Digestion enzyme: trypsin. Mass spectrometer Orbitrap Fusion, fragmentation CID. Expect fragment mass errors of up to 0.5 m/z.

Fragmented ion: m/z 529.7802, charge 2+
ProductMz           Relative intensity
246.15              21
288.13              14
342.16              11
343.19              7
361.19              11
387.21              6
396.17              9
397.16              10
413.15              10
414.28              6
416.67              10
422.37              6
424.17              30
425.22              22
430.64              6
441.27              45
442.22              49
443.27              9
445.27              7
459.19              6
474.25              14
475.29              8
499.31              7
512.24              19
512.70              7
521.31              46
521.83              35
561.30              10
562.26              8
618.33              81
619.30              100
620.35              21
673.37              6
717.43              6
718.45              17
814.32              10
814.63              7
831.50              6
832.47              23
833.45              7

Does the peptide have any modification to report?
No, none to report.

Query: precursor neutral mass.
Evaluating 2 × (m/z − 1.00728) gives 1057.546 Da.

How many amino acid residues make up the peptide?
11 residues.

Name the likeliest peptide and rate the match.
* AGVNVGSIDAR	very high, 99%

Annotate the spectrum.
| m/z | ion |
|---|---|
| 246.15 | y2 |
| 342.16 | b4 |
| 361.19 | y3 |
| 424.17 | b5-17 |
| 441.27 | b5 |
| 474.25 | y4 |
| 561.30 | y5 |
| 618.33 | y6 |
| 717.43 | y7 |
| 831.50 | y8 |

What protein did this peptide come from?
Uncharacterized protein (AB1Y20_012896, A0AB34IKL9), residues 239 to 249.

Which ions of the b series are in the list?
b4 and b5.

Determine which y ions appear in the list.
y2, y3, y4, y5, y6, y7 and y8.

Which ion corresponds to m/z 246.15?
Peak m/z 246.15 -> y2: the last 2 residues (AR), charge 1+.